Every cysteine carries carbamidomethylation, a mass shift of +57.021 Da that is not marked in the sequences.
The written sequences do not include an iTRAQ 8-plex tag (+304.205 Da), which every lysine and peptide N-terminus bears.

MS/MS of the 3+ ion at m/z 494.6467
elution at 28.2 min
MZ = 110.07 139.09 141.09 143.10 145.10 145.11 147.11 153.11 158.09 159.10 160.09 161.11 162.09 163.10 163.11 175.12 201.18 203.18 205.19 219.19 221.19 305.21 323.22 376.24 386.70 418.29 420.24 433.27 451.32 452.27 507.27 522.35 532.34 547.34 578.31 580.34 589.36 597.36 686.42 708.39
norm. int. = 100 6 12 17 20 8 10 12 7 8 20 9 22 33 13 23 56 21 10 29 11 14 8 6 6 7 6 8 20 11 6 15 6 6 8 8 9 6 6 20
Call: LKNEITR (highly likely)
Modifications: only the fixed ones; Error: -0.3 ppm; Bonds covered: 3 of 6; Source protein: Cullin-associated NEDD8-dissociated protein 1 (CAND1, Q86VP6); Location: 619-625; Species: Homo sapiens; Neutral mass: 1480.918 Da; Order not shown by the fragments: K2-E4, I5-T6
Fragment matches: 175.12 [y1], 418.29 [b1], 547.34 [b4^2+], 158.09 [y1-NH3]

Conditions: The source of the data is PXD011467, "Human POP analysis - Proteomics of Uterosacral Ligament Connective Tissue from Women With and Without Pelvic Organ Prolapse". Derived from Homo sapiens. Sample details: material: uterosacral ligament connective tissue. Enzyme used for proteolysis: trypsin. The instrument was Q Exactive.